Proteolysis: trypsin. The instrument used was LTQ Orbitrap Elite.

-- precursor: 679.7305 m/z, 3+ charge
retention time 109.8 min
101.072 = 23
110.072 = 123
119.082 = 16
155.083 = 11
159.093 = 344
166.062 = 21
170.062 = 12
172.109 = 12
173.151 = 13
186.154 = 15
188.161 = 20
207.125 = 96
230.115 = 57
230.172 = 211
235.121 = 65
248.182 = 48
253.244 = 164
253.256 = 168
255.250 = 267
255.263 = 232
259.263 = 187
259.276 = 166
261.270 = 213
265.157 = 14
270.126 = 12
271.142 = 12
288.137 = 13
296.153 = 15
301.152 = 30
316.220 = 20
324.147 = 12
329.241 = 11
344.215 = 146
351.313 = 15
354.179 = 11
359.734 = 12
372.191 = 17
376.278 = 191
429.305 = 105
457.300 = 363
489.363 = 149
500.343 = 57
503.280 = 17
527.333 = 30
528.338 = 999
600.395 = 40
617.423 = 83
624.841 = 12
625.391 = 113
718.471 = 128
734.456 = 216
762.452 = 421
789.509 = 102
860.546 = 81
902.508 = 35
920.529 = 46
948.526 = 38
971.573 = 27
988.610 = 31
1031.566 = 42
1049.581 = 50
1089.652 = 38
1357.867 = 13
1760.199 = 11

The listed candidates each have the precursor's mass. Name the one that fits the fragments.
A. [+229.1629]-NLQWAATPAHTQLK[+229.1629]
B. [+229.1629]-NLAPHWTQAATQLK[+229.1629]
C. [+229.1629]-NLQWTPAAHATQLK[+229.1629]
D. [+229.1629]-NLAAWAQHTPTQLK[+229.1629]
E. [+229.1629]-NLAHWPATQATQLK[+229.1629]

The peptide is [+229.1629]-NLAPHWTQAATQLK[+229.1629] (B).

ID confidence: 99%
Fragment matches: 101.072 [imm. Q], 110.072 [imm. H], 159.093 [imm. W], 207.125 [int. PH-CO], 230.115 [int. TQ], 230.172 [tag ion], 235.121 [int. PH], 270.126 [int. WT-H2O], 271.142 [int. QAA], 288.137 [int. WT], 296.153 [int. HW-CO], 301.152 [int. TQA], 316.220 [a1], 324.147 [int. HW], 344.215 [b1], 372.191 [int. TQAA], 376.278 [y1], 429.305 [a2], 457.300 [b2], 489.363 [y2], 500.343 [a3], 528.338 [b3], 600.395 [y3-NH3], 617.423 [y3], 624.841 [b9++], 625.391 [b4], 718.471 [y4], 734.456 [a5], 762.452 [b5], 789.509 [y5], 860.546 [y6], 948.526 [b6], 971.573 [y7-NH3], 988.610 [y7], 1031.566 [b7-H2O], 1049.581 [b7], 1089.652 [y8]